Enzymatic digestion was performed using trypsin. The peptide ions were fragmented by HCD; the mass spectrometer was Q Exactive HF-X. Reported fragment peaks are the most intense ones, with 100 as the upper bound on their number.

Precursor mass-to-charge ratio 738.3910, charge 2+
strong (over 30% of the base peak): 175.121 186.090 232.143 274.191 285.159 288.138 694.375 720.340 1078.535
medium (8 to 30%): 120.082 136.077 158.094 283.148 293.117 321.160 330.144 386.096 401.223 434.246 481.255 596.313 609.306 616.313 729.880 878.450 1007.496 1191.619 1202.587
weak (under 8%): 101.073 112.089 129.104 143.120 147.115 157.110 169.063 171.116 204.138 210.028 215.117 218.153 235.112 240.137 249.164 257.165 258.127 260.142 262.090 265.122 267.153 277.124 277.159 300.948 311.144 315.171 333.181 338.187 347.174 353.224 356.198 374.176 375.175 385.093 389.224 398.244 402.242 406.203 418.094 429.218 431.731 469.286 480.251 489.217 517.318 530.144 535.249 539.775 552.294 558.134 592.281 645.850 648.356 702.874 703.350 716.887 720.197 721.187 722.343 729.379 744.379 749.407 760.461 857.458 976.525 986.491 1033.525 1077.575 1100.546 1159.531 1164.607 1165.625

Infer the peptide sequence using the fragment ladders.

Precursor m/z 738.3910 at 2+ works out to 1474.767 Da neutral mass.

y ladder as read from the C-terminus, with water plus a proton (19.018) as the base:
y1 175.121: +156.103 = R
y2 274.191: +99.070 = V
y3 389.224: +115.033 = D
y4 517.318: +128.094 = K
y5 648.356: +131.038 = M
y6 749.407: +101.051 = T
y7 878.450: +129.043 = E
y8 1007.496: +129.046 = E
y9 1078.535: +71.039 = A
y10 1191.619: +113.084 = L/I
Delta mass, final y ion to intact peptide (MH+): 284.16 = a gap (could be Q + R, in either order)

b ions read from the N-terminal end; the starting point is a proton (1.007):
b2 186.090: +185.083 = a gap (could be A + N, or G + Q, in either order)
b3 285.159: +99.069 = V
b4 398.244: +113.085 = L/I
b5 469.286: +71.042 = A
b 1202.587: +733.301 = a gap (residues unknown)
Final b -> MH+ less water: 255.18 = a gap (could be R + V, in either order)

So far the sequence reads [185.083 Da]VLAEETMKDVR, with masses in place of the unread parts. L = Leu or Ile.

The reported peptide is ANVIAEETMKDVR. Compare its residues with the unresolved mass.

185.083 Da is AN, whose residues add up to 185.080.
The whole peptide comes to 1474.745 Da, against 1474.767 measured.

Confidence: very strong
Identified fragments: 175.121 y1, 274.191 y2, 389.224 y3, 517.318 y4, 648.356 y5, 749.407 y6, 878.450 y7, 1007.496 y8, 1078.535 y9, 539.775 y9++, 1191.619 y10, 596.313 y10++, 645.850 y11++, 702.874 y12++, 186.090 b2, 285.159 b3, 398.244 b4, 469.286 b5, 1202.587 b11, 157.110 y1-H2O, 169.063 b2-NH3, 158.094 a2, 257.165 a3, 729.379 precursor-H2O++, 729.880 precursor-NH3++, 375.175 MKD internal, 112.089 R-NH3 immonium